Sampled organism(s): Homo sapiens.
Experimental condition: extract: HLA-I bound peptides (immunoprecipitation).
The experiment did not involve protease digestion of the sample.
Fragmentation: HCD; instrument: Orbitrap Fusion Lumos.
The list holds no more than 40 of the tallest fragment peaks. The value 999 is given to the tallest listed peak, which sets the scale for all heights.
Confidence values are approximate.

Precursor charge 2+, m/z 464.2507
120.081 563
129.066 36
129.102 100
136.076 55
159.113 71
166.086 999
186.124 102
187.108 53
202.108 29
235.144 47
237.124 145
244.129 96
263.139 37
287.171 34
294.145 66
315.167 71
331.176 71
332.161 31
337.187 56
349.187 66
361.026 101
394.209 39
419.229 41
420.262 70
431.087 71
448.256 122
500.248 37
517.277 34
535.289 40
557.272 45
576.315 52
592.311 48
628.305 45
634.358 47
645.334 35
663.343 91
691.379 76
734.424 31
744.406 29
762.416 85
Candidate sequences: {"GKYVSVGAF": "99%"}
Mass error: +0.7 ppm
Explained intensity: 80%
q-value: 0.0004
Source protein: Transmembrane protein 222 (TMEM222, Q9H0R3)
Species: Homo sapiens
Precursor neutral mass: 926.487 Da
Order not shown by the fragments: G1-K2
Peak annotations: y1 (166.09) | y2 (237.12) | y3 (294.15) | b2 (186.12) | b3 (349.19) | b4 (448.26) | b5 (535.29) | b6 (634.36) | b7 (691.38) | b8 (762.42) | b3-H2O (331.18) | b3-NH3 (332.16) | b5-H2O (517.28) | b7-H2O 2+ (337.19) | b8-H2O (744.41) | a4 (420.26) | a8 (734.42) | internal GA (129.07) | internal VS-CO (159.11) | internal VS (187.11) | internal YV-CO (235.14) | internal SVG (244.13) | internal YV (263.14) | internal SVGA (315.17) | imm. F (120.08) | imm. Y (136.08)